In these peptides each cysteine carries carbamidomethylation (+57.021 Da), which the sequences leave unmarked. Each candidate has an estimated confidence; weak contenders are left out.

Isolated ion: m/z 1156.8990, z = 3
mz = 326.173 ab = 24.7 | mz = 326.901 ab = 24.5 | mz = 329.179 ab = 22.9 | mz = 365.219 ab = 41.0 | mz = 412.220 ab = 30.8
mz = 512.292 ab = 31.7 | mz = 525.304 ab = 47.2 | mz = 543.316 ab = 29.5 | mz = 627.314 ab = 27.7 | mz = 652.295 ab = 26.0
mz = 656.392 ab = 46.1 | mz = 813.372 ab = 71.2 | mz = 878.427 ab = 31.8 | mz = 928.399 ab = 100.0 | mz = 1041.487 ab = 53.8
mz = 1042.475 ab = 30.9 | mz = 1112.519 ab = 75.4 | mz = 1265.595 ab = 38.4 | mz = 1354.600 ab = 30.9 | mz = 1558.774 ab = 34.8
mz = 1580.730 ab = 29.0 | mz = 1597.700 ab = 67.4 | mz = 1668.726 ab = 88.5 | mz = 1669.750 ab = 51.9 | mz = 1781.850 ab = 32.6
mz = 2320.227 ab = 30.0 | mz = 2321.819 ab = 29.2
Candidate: ISIQTIQNTSTETAQAIADQNQALDGEDFFAK
P(correct): 90%
Could also be: -
Calculated monoisotopic mass: 3467.6692 Da; Bonds covered: 12 of 31; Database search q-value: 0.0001; Protein: Protein transport protein SEC31 (ASPBRDRAFT_39048, A0A1L9UYA8); Protein positions: 325-356; Taxon: Aspergillus brasiliensis; Precursor neutral mass: 3467.675 Da
Interpreted peaks: 329.179: int SIQ | 365.219: y3 | 512.292: y4 | 525.304: b5-H2O | 543.316: b5 | 627.314: y5 | 656.392: b6 | 813.372: y7 | 928.399: y8 | 1041.487: y9 | 1112.519: y10 | 1597.700: y14 | 1668.726: y15 | 1781.850: y16

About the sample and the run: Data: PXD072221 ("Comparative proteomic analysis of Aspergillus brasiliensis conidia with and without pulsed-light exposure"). The sample analysed here came from Aspergillus brasiliensis CBS 101740. Experimental condition: strain: CBS 101740; material: conidia; treatment: untreated control; dose: 0 J/cm2. Proteins were proteolysed with trypsin. Data were collected on Q Exactive HF.